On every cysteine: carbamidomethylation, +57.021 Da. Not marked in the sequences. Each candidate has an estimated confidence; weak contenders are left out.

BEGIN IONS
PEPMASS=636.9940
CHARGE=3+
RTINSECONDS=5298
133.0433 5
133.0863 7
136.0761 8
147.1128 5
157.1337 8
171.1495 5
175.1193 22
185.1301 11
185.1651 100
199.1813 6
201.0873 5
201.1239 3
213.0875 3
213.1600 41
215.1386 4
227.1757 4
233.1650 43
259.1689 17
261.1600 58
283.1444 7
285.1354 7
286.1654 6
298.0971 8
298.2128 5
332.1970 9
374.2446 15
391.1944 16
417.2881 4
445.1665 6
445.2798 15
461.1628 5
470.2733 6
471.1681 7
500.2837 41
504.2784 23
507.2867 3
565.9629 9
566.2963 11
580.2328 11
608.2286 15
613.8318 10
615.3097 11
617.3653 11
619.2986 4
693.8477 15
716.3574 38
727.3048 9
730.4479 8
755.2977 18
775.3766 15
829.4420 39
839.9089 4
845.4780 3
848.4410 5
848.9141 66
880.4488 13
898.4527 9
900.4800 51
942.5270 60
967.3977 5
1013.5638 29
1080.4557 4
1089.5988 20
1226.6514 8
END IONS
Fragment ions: C(cam) immonium at 133.0433 | Y immonium at 136.0761 | y1 at 175.1193 | a2 at 185.1651 | int(LL-CO) at 199.1813 | int(PD) at 213.0875 | b2 at 213.1600 | int(LT) at 215.1386 | int(LL) at 227.1757 | int(HF) at 285.1354 | int(CH) at 298.0971 | y3 at 391.1944 | int(CHF) at 445.1665 | int(YCH) at 461.1628 | int(FYC) at 471.1681 | y4 at 504.2784 | int(FYCH) at 608.2286 | y10++ at 613.8318 | y5 at 617.3653 | y11++ at 693.8477 | y6 at 730.4479 | y12++ at 775.3766 | y13-H2O++ at 839.9089 | y7 at 845.4780 | y13++ at 848.9141 | y14++ at 898.4527 | y8 at 942.5270 | y9 at 1089.5988 | y10 at 1226.6514
Peptide call: LVFYCHFPDLLLTDR
Probability: 0.99
Could also be: n/a
Theoretical neutral mass: 1907.9604 Da; Matched intensity: 49%; Backbone bonds with an ion: 13 of 14; Protein's organism: Pristionchus pacificus; Measured neutral mass: 1907.960 Da

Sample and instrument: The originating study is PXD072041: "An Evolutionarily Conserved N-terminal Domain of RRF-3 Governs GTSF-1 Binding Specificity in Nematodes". Species listed for the study: Caenorhabditis briggsae and Pristionchus pacificus. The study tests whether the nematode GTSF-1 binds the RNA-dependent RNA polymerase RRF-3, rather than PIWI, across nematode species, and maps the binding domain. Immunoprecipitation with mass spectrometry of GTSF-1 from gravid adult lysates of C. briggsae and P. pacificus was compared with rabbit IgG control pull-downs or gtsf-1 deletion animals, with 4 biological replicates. Recorded for this sample: material: whole animals (gravid adults); genotype: wild type; treatment: IgG control (rabbit IgG); time: adult; extract: immunoprecipitation. Protease used: trypsin. MS/MS on Q Exactive Plus, fragmentation by HCD.